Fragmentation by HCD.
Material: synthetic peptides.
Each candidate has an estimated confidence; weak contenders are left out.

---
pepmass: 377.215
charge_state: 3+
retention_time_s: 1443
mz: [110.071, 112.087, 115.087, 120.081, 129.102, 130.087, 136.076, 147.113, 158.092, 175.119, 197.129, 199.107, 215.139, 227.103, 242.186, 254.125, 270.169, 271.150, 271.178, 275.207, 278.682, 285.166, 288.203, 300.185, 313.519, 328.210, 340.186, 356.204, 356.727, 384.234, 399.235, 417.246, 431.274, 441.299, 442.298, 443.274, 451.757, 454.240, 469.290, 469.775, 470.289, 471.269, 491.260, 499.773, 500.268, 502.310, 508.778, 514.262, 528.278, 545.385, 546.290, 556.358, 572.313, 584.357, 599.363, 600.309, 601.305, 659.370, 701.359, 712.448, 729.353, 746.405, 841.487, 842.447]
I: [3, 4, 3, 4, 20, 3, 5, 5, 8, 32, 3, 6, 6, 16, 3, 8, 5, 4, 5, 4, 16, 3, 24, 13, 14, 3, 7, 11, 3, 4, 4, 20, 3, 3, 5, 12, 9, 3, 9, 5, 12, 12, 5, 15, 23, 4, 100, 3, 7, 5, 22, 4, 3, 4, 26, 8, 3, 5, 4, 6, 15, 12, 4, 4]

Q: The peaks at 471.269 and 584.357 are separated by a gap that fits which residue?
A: It works out to 113.088, which fits leucine or isoleucine (L/I) (residue mass 113.084).

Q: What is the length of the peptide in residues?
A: The peptide has 9 residues.

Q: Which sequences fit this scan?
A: INRSLEELR 99%

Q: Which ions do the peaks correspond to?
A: 175.119: y1 | 288.203: y2 | 417.246: y3 | 546.290: y4 | 659.370: y5 | 746.405: y6 | 451.757: y7++ | 508.778: y8++ | 384.234: b3 | 471.269: b4 | 584.357: b5 | 158.092: y1-NH3 | 271.178: y2-NH3 | 399.235: y3-H2O | 528.278: y4-H2O | 499.773: y8-H2O++ | 500.268: y8-NH3++ | 454.240: b4-NH3 | 443.274: a4 | 556.358: a5 | 271.150: int(NR) | 112.087: imm R-NH3

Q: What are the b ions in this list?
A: b3, b4 and b5.